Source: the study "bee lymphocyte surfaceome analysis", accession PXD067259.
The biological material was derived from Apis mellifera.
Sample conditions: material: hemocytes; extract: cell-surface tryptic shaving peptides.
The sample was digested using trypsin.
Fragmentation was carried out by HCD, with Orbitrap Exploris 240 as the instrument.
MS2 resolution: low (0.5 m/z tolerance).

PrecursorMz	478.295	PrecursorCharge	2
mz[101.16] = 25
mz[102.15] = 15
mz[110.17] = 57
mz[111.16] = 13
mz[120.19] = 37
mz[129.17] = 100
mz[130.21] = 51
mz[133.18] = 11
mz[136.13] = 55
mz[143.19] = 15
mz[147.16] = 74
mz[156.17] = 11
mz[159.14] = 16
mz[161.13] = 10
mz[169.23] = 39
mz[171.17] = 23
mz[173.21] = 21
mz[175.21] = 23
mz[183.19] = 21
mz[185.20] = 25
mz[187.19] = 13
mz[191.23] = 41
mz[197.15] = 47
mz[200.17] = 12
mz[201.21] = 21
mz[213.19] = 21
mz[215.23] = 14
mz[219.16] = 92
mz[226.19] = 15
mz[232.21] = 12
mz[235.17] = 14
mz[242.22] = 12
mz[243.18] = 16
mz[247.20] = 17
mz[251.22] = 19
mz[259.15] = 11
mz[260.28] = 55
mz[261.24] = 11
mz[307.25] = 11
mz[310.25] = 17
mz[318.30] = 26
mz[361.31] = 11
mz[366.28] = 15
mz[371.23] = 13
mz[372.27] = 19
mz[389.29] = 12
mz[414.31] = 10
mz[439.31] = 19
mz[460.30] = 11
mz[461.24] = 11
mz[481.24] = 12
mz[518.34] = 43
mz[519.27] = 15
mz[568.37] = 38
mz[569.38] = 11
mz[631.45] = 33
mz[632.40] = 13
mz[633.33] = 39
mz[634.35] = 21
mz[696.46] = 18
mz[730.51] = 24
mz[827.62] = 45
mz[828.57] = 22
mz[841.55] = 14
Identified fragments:
147.16  y1
260.28  y2
389.29  y3
518.34  y4
631.45  y5
730.51  y6
827.62  y7
414.31  y7++
226.19  b2
696.46  b6
129.17  y1-H2O
242.22  y2-H2O
372.27  y3-NH3
307.25  b3-H2O
101.16  a1
519.27  y4 isotope
632.40  y5 isotope
828.57  y7 isotope
Proposed peptides:
#1 KPVIEEIK (0.99)
Mods: none
Elemental formula: C44H78N10O13
Calculated monoisotopic mass: 954.5750 Da
Intensity explained: 34%
Backbone bonds with an ion: 7 of 7
Measured neutral mass: 954.575 Da
Order not fixed by the main ion series: none